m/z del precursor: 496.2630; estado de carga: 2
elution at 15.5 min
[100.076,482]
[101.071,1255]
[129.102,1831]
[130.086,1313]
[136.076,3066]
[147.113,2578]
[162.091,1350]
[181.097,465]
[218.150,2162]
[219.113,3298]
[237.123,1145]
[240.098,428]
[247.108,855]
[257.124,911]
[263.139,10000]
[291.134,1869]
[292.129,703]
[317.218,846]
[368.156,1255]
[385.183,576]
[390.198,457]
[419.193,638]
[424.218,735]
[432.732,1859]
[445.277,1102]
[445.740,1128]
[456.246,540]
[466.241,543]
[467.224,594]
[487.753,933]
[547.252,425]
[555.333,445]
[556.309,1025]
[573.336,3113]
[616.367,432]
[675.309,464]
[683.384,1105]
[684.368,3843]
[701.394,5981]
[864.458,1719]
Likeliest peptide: (+26.02)-TYQQQVAK (fair, 80%)
Observed mass: 990.511 Da
Assigned peaks: 100.076 -> a1, 101.071 -> Imm-Q, 129.102 -> y1-H2O, 130.086 -> y1-NH3, 136.076 -> Imm-Y, 147.113 -> y1, 218.150 -> y2, 257.124 -> internal QQ, 263.139 -> a2, 291.134 -> b2, 292.129 -> internal YQ, 317.218 -> y3, 385.183 -> internal QQQ, 419.193 -> b3, 424.218 -> y7-NH3 2+, 432.732 -> y7 2+, 445.277 -> y4, 487.753 -> precursor-NH3 2+, 547.252 -> b4, 556.309 -> y5-NH3, 573.336 -> y5, 675.309 -> b5, 684.368 -> y6-NH3, 701.394 -> y6, 864.458 -> y7

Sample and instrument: The protein sample was treated with trypsin for digestion. For these measurements the instrument was Orbitrap Exploris 480 and fragmentation was done by HCD.